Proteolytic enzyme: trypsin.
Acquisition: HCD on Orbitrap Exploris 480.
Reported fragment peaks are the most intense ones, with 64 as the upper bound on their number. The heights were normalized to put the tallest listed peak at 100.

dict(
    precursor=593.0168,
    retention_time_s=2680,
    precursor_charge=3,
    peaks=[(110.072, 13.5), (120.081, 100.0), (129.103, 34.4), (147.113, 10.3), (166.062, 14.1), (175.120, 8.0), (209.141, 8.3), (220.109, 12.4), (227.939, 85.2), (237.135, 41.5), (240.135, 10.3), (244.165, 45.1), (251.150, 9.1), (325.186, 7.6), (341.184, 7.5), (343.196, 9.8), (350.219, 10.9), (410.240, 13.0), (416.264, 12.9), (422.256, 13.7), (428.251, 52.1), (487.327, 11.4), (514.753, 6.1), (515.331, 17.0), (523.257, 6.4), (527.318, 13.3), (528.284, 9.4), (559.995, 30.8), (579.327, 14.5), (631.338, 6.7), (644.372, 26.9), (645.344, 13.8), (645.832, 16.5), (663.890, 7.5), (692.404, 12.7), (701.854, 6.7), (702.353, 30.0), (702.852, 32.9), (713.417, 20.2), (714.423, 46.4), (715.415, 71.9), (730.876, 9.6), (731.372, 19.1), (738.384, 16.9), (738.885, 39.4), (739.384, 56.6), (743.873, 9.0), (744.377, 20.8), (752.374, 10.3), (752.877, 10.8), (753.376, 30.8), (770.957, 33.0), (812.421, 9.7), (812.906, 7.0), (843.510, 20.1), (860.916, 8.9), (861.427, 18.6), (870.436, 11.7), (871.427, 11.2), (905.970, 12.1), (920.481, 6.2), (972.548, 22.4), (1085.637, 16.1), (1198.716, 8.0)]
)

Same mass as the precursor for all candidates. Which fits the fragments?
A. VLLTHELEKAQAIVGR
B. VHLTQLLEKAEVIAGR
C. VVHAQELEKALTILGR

Final answer: B, VHLTQLLEKAEVIAGR. Compare the matched b and y ions: 3 for A, 17 for B and 1 for C.

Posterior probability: 99%
Assigned peaks: imm(H) (110.072), y1+ (175.120), a2+ (209.141), b2+ (237.135), internal LTQ-H2O (325.186), internal LTQ (343.196), b3+ (350.219), y4+ (416.264), y8++ (422.256), internal KAEV (428.251), y5+ (515.331), y15+++ (559.995), b5+ (579.327), y6+ (644.372), y12++ (663.890), b6+ (692.404), y13++ (714.423), y7+ (715.415), y14++ (770.957), y8+ (843.510), y9+ (972.548), y10+ (1085.637), y11+ (1198.716)